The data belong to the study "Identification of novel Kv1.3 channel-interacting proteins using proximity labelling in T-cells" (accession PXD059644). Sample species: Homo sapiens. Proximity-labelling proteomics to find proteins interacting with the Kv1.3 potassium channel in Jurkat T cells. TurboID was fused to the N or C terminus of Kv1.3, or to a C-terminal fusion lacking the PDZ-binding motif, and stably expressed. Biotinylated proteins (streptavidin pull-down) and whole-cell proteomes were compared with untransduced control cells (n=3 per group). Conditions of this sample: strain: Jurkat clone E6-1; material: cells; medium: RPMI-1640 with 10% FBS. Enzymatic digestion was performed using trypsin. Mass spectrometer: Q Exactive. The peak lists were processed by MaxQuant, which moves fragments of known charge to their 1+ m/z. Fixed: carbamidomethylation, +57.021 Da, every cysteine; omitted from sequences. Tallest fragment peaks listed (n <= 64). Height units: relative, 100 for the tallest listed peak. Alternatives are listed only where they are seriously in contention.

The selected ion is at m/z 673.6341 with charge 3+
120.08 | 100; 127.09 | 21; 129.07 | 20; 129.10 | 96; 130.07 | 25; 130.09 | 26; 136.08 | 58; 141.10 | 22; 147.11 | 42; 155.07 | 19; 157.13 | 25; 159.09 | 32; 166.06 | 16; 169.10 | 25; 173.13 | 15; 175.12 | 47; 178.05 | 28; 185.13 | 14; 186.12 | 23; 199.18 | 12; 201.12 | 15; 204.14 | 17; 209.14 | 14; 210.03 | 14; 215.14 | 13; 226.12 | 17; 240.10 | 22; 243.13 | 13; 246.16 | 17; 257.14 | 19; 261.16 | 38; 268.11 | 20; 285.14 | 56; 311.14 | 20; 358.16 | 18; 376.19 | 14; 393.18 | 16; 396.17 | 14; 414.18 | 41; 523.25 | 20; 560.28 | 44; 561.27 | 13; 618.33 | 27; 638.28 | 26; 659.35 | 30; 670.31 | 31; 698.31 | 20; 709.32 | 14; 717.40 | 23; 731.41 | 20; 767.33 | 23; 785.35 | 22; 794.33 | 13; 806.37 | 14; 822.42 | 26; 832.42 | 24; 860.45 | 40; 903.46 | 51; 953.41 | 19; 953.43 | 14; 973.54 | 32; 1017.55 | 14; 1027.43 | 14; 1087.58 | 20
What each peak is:
- y1, 147.11
- y2, 261.16
- y3, 376.19
- y4, 523.25
- y5, 638.28
- y6, 709.32
- b2, 285.14
- b3, 414.18
- b5, 698.31
- b6, 785.35
- b6(2+), 393.18
- b8, 953.43
- y1-H2O, 129.10
- y1-NH3, 130.09
- b3-H2O, 396.17
- b6-H2O, 767.33
- a2, 257.14
- a5, 670.31
- int. LED, 358.16
- imm(F), 120.08
Top hit: FHEFHSPALEDADFDNK (secure)
Formula: C91H123N23O30 | Precursor error: -0.1 ppm | Backbone bonds with an ion: 11 of 16 | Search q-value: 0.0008 | Measured neutral mass: 2017.880 Da